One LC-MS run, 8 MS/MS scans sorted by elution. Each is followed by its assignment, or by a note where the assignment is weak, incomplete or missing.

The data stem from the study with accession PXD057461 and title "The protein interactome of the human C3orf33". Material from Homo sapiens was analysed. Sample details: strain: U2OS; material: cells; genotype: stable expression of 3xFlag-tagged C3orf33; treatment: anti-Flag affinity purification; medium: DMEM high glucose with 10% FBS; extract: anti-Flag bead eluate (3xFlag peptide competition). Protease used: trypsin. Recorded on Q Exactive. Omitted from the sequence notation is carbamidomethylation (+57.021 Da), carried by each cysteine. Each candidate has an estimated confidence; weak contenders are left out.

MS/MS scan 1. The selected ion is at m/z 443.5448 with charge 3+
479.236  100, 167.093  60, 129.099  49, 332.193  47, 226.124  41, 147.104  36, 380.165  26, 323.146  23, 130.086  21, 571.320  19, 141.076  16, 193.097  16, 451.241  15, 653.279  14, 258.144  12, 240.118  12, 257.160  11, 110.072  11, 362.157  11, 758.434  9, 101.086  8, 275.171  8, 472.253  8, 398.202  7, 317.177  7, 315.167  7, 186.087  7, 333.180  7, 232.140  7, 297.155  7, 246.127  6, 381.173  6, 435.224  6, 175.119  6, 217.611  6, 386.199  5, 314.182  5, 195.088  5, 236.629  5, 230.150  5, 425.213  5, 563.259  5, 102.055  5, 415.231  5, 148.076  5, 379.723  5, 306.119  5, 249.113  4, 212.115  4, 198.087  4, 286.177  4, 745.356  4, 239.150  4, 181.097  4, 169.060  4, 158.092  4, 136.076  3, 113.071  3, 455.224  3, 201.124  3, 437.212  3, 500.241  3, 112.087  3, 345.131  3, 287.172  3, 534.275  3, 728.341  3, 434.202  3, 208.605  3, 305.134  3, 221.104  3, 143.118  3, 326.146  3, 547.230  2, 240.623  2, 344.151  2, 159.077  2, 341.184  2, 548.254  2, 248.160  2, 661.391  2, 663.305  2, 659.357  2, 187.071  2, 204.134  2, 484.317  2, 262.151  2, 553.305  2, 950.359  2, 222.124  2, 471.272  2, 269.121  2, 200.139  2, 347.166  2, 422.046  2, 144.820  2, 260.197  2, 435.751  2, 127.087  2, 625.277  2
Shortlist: none found

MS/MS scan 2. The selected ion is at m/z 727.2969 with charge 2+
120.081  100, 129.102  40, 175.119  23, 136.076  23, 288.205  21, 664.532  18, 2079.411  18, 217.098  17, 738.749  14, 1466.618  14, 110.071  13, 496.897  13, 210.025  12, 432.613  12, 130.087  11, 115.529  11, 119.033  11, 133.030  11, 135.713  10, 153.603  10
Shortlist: unknown

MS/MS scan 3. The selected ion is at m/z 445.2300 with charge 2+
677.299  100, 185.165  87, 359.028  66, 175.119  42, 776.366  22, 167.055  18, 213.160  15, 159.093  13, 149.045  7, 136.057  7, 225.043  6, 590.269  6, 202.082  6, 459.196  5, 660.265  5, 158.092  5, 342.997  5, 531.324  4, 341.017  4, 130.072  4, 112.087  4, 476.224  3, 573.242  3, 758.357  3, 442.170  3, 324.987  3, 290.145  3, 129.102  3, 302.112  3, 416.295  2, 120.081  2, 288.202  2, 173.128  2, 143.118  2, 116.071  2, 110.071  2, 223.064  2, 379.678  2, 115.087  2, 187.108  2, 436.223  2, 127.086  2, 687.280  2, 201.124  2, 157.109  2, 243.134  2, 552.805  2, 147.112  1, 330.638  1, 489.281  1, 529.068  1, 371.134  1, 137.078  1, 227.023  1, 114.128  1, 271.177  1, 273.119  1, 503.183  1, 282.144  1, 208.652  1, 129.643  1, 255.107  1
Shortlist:
1. IVSNWDR [almost certain]
PTMs: none
From protein: Cell death regulator Aven (AVEN, Q9NQS1)
Organism: Homo sapiens
Identified fragments: 677.299 -> y5; 185.165 -> a2; 175.119 -> y1; 776.366 -> y6; 213.160 -> b2; 159.093 -> immonium W; 590.269 -> y4; 202.082 -> int(SN); 459.196 -> y3-NH3; 158.092 -> y1-NH3; 112.087 -> immonium R-NH3; 476.224 -> y3; 573.242 -> y4-NH3; 758.357 -> y6-H2O; 290.145 -> y2; 302.112 -> int(WD); 379.678 -> y6-H2O++; 187.108 -> int(VS); 436.223 -> precursor-H2O++; 157.109 -> y1-H2O; 330.638 -> y5-NH3++; 273.119 -> y2-NH3

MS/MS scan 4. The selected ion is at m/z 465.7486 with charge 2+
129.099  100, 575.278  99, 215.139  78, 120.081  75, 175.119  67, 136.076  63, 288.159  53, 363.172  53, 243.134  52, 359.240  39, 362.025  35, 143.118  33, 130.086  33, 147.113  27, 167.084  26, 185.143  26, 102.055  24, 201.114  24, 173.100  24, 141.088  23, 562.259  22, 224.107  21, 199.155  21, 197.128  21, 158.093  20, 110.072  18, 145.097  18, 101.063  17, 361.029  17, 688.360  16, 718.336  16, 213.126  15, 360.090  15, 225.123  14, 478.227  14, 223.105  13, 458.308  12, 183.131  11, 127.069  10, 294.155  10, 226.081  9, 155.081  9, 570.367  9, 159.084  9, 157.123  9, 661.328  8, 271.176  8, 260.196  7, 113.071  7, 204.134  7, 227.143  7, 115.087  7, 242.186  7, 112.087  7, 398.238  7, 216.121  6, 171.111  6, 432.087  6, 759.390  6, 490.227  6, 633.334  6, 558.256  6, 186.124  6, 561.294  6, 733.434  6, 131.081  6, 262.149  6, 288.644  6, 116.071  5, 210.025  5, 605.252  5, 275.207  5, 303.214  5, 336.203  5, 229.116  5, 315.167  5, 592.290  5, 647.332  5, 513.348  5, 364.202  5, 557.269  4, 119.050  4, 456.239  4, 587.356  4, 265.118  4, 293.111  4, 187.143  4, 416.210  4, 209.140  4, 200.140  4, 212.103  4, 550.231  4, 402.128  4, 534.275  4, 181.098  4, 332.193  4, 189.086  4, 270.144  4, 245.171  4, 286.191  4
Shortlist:
1. ELIPDTSR [more likely than not]
Identified fragments: 575.278 -> y5; 215.139 -> a2; 175.119 -> y1; 243.134 -> b2; 102.055 -> a1; 158.093 -> y1-NH3; 688.360 -> y6; 225.123 -> b2-H2O; 478.227 -> y4; 112.087 -> immonium R-NH3; 558.256 -> y5-NH3; 262.149 -> y2; 557.269 -> y5-H2O

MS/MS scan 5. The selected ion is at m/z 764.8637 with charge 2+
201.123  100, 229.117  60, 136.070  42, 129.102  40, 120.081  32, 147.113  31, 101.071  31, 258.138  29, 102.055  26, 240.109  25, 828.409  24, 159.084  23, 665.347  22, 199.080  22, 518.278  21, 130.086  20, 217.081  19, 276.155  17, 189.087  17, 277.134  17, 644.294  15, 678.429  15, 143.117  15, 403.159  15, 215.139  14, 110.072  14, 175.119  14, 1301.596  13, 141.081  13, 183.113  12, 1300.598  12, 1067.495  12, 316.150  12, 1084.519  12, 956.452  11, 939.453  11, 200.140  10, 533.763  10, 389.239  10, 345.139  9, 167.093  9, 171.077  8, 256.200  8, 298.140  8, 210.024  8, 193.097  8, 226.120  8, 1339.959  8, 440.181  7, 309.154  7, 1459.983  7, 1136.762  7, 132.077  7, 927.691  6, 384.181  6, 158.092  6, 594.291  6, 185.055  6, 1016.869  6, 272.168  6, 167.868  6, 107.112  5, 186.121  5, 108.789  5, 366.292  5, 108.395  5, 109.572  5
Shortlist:
1. VESEQQYFEIEK [almost certain]
PTMs: none
From protein: Nucleoprotein TPR (TPR, P12270)
Organism: Homo sapiens
Identified fragments: 201.123 -> a2; 229.117 -> b2; 129.102 -> y1-H2O; 120.081 -> immonium F; 147.113 -> y1; 101.071 -> immonium Q; 102.055 -> immonium E; 828.409 -> y6; 665.347 -> y5; 518.278 -> y4; 130.086 -> y1-NH3; 276.155 -> y2; 1301.596 -> y10 isotope; 1300.598 -> y10; 1067.495 -> y8-NH3; 316.150 -> b3; 1084.519 -> y8; 939.453 -> y7-NH3; 533.763 -> y8-H2O++; 389.239 -> y3; 345.139 -> int(SEQ); 298.140 -> b3-H2O; 440.181 -> int(YFE)

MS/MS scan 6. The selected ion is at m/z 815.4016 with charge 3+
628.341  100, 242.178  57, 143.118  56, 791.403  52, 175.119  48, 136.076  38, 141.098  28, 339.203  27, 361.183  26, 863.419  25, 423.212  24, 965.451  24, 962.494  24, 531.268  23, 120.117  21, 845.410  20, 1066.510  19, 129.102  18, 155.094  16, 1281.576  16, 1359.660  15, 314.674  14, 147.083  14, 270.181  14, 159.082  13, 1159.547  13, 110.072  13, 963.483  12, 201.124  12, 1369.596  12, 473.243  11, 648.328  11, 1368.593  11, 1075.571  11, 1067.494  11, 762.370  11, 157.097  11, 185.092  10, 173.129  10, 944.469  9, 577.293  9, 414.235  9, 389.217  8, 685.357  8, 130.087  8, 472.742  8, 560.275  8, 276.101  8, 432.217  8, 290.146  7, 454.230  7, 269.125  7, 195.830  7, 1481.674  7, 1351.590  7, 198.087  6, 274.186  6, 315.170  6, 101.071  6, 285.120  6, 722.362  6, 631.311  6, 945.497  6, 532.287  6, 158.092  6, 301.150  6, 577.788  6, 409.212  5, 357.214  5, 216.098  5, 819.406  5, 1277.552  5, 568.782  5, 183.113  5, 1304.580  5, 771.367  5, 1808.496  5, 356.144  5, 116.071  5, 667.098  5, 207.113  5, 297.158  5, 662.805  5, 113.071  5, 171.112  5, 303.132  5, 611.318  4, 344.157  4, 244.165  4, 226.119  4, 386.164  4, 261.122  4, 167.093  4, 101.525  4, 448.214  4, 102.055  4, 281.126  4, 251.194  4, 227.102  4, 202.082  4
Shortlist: no confident match

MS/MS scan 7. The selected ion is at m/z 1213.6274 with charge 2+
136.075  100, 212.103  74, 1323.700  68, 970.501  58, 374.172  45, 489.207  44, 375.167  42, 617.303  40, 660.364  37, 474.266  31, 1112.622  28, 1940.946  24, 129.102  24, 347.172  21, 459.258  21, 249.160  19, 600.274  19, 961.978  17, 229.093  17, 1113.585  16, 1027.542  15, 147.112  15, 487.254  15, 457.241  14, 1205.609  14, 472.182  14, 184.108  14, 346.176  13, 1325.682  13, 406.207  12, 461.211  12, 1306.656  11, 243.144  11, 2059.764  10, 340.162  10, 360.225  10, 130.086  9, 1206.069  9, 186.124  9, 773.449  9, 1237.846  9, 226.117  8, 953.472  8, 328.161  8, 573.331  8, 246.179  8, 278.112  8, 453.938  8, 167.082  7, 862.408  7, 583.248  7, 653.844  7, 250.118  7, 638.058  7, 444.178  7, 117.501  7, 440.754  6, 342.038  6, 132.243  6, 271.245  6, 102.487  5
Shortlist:
1. [Gln->pyro-Glu]-QVYIPNYNKPNPNQISVNNVK [almost certain]
PTMs: cyclisation to pyroglutamate on the N-terminus
From protein: Metastasis-associated protein MTA1 (MTA1, Q13330)
Organism: Homo sapiens
Identified fragments: 136.075 -> immonium Y; 212.103 -> int(PN); 1323.700 -> y12; 970.501 -> y17++; 374.172 -> b3; 489.207 -> int(PNYN); 375.167 -> int(PNY); 617.303 -> int(PNYNK); 660.364 -> y6; 474.266 -> y4; 129.102 -> y1-H2O; 459.258 -> a4; 961.978 -> y17-NH3++; 229.093 -> int(NN); 147.112 -> y1; 487.254 -> b4; 457.241 -> y4-NH3; 184.108 -> int(PN-CO); 346.176 -> a3; 406.207 -> int(YNK); 1306.656 -> y12-NH3; 243.144 -> int(NK); 340.162 -> int(PNQ); 360.225 -> y3; 130.086 -> y1-NH3; 773.449 -> y7; 328.161 -> int(VNN); 573.331 -> y5; 246.179 -> y2; 278.112 -> int(NY); 653.844 -> y12-NH3++; 250.118 -> int(NY-CO)

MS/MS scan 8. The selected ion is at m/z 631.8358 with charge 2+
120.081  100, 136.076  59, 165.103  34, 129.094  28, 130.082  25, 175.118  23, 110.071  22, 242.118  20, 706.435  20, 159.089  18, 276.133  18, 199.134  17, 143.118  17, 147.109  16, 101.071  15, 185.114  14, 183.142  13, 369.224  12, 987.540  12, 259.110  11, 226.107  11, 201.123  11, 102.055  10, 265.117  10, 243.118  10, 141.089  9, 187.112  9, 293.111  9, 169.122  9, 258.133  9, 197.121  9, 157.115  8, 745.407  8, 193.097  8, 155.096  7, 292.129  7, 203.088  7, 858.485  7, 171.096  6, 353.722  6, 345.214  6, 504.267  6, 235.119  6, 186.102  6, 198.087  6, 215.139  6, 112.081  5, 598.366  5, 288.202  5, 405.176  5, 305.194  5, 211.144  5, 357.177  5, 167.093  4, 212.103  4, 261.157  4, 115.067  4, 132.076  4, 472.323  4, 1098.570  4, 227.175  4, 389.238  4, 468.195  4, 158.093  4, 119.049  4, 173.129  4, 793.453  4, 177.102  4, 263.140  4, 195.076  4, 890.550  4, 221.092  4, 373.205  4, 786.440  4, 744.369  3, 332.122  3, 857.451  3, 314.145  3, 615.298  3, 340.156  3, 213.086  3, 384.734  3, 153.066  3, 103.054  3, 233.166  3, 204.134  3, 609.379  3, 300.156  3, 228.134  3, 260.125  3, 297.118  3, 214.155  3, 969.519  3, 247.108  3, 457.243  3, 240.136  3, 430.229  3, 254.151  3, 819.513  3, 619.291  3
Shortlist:
1. FQELLQDLEK [more likely than not]
Identified fragments: 120.081 -> immonium F; 276.133 -> b2; 101.071 -> immonium Q; 987.540 -> y8; 259.110 -> b2-NH3; 102.055 -> immonium E; 745.407 -> y6; 858.485 -> y7; 504.267 -> y4; 405.176 -> b3; 357.177 -> int(LQD); 1098.570 -> y9-NH3; 389.238 -> y3; 373.205 -> y6++; 615.298 -> y5-NH3; 969.519 -> b8-H2O